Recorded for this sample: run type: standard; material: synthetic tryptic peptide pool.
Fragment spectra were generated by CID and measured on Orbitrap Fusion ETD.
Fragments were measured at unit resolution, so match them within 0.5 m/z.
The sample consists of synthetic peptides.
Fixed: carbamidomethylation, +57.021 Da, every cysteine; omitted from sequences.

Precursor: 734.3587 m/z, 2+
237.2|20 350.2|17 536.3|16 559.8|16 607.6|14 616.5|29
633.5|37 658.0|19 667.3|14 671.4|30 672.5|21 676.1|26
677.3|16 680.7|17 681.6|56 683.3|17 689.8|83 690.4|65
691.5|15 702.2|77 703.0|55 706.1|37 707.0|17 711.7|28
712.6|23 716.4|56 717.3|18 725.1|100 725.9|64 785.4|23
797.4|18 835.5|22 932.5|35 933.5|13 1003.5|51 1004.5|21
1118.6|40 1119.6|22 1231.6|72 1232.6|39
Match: LRACGLNFADLM[Oxidation]A
Estimated probability: 0.99
Could also be: n/a
Calculated mass: 1466.7010 Da
Precursor mass error: +1.3 ppm
Matched intensity: 49%
Backbone bonds with an ion: 7 of 12
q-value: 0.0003
Measured neutral mass: 1466.703 Da
Assignments: 237.2 y2, 350.2 y3, 536.3 y5, 559.8 b10 2+, 616.5 b11 2+, 671.4 b6, 683.3 y6, 689.8 b12 2+, 725.1 p-H2O 2+, 785.4 b7, 797.4 y7, 932.5 b8, 933.5 b8 M+1, 1003.5 b9, 1004.5 b9 M+1, 1118.6 b10, 1119.6 b10 M+1, 1231.6 b11, 1232.6 b11 M+1